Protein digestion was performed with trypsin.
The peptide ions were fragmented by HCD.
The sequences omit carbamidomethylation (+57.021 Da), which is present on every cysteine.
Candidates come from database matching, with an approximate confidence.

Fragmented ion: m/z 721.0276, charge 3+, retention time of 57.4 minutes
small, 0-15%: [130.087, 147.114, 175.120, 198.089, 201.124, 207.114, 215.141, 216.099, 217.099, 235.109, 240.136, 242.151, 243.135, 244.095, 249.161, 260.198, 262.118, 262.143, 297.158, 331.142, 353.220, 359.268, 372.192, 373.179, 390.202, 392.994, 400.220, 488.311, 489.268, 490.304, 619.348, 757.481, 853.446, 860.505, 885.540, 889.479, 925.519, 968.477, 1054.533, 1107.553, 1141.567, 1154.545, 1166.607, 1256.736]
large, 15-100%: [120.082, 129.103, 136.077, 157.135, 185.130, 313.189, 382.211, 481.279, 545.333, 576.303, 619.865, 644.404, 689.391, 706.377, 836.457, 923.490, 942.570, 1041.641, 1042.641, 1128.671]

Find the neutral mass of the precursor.
The value is 2160.061 Da, the product of (m/z − 1.00728) and 3.

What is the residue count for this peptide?
Residue count: 19.

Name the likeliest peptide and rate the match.
FNSVEKIAMSMSFLSVQDK (prob. 99%)

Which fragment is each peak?
F immonium = 120.08; y5+ = 576.30; y8+ = 923.49; y6+ = 689.39; y1-H2O+ = 129.10; y7+ = 836.46; b2+ = 262.12; y4+ = 489.27; y10+ = 1141.57; y1+ = 147.11; y3-H2O+ = 372.19; y3+ = 390.20; y9+ = 1054.53; b8+ = 889.48; y2+ = 262.14; y1-NH3+ = 130.09; b3-H2O+ = 331.14; y3-NH3+ = 373.18; b10+ = 1107.55